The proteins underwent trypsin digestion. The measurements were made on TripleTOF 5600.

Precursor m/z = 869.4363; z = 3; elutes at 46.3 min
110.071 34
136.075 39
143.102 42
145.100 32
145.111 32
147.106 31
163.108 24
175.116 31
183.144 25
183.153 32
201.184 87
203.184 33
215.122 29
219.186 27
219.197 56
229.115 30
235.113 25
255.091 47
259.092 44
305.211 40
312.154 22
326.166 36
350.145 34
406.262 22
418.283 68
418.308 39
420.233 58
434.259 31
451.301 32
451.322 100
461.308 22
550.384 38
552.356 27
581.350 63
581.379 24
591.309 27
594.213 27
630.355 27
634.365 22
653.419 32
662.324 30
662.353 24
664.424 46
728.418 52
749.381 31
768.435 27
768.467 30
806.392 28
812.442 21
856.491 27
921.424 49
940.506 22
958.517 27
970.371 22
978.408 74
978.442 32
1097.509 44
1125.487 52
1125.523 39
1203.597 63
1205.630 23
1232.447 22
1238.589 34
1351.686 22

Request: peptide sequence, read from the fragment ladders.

Since the precursor at m/z 869.4363 has charge 3+, its neutral mass is 2605.287 Da.

From the C-terminus, the y series, with water plus one proton (19.018) as its origin:
y1 451.322: +432.304 = K(+304.21)
y2 550.384: +99.062 = V
y3 664.424: +114.040 = N
MH+ minus the last y ion: 1941.87 = a stretch that the mass alone does not identify

Starting from a proton (1.007), the b series reads from the N-terminus:
b1 420.233: +419.226 = D with the terminal +304.21
b3 591.309: +171.076 = possibly G + N (order not shown)
b4 662.353: +71.044 = A
b5 749.381: +87.028 = S
b6 806.392: +57.011 = G
b7 921.424: +115.032 = maybe D
b8 978.442: +57.018 = G
b9 1125.523: +147.081 = F
b10 1238.589: +113.066 = L/I
b11 1351.686: +113.097 = L/I

b 1351.686 plus y 664.424 differs from the neutral mass plus two protons by 591.19 = a stretch that the mass alone does not identify

Combined: (itraq8)-D[171.076 Da]ASG[115.032 Da]GFLL[591.19 Da]NVK(itraq8). These steps give only the mass of each gap. L = Leu or Ile.

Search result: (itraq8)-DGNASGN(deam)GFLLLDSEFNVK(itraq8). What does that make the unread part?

GN weighs 171.064, for the gap of 171.076.
N(deam) weighs 115.027, for the gap of 115.032.
LDSEF weighs 591.254, for the gap of 591.19.
Calculated mass 2605.349 Da; observed 2605.287 Da.

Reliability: 99%
Fragment annotation: y1 (451.322), b1 (420.233), b7 (921.424), y3 (664.424), a9 (1097.509), cleaved tag (305.211), b9 (1125.523), y2 (550.384), b10 (1238.589), b8 (978.442), b5 (749.381), b6 (806.392), b3 (591.309), b4 (662.353), y4++ (406.262), b11 (1351.686), y5 (940.506)